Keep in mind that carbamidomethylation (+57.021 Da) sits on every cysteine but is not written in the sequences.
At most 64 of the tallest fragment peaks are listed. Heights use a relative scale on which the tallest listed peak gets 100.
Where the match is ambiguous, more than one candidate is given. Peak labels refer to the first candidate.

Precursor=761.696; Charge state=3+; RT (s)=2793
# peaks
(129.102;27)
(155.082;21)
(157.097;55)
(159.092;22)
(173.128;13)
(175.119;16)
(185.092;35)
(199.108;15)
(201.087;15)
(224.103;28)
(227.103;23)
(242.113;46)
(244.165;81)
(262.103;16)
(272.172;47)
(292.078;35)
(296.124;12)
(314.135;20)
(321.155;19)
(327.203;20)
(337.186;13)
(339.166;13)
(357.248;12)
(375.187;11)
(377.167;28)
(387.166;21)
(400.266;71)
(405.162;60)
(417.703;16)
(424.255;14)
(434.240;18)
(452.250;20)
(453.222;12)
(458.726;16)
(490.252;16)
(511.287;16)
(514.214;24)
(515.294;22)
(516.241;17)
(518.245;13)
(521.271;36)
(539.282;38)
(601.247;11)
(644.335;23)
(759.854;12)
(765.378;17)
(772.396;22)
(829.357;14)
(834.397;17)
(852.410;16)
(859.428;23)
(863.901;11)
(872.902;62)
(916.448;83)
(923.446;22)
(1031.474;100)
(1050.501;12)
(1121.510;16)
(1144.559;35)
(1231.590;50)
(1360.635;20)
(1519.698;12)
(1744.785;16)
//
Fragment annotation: [(155.082, "PG internal"), (157.097, "a2+"), (175.119, "y1+"), (185.092, "b2+"), (199.108, "PE-CO internal"), (201.087, "AE internal"), (224.103, "b3-H2O+"), (227.103, "PE internal"), (242.113, "b3+"), (272.172, "y2+"), (296.124, "PES-H2O internal"), (314.135, "PES internal"), (321.155, "b4-H2O+"), (339.166, "b4+"), (400.266, "y3+"), (452.250, "PGPSL internal"), (458.726, "y8++"), (511.287, "a6+"), (514.214, "PESAE internal"), (515.294, "y4+"), (516.241, "y9++"), (521.271, "b6-H2O+"), (539.282, "b6+"), (601.247, "PESAES internal"), (644.335, "y5+"), (759.854, "y14++"), (765.378, "b8+"), (772.396, "y6+"), (834.397, "b9-H2O+"), (852.410, "b9+"), (859.428, "y7+"), (863.901, "y16-H2O++"), (872.902, "y16++"), (916.448, "y8+"), (923.446, "b10+"), (1031.474, "y9+"), (1121.510, "b12-H2O+"), (1144.559, "y10+"), (1231.590, "y11+"), (1360.635, "y12+"), (1744.785, "y16+")]
Proposed peptide: SPGPSLPESAESLDGSQEDKPR
Est. probability: 0.90
Competing matches: PSGPSLPESAESLDGSQEDKPR (0.10)
Two adjacent residues could be the other way round.
PTMs: none | Chemical formula: C94H151N27O39 | Theoretical neutral mass: 2282.0662 Da | Intensity explained: 71% | Bonds covered: 18 of 21 | From protein: Calpain-11 (CAPN11, Q9UMQ6) | Measured neutral mass: 2282.066 Da | Stretches of unproven order: S1-P2, S5-L6, P7-E8

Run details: Sampled organism(s): Homo sapiens. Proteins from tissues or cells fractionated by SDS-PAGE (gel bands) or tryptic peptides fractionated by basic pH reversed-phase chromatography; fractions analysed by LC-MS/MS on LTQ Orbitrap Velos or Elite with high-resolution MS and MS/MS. Sample details: clinical group: histologically normal; time: adult; material: testis; extract: basic reversed-phase peptide fractionation; method: basic reversed-phase fractionation, LTQ Orbitrap Elite; fraction: 18. Ion dissociation was performed by HCD.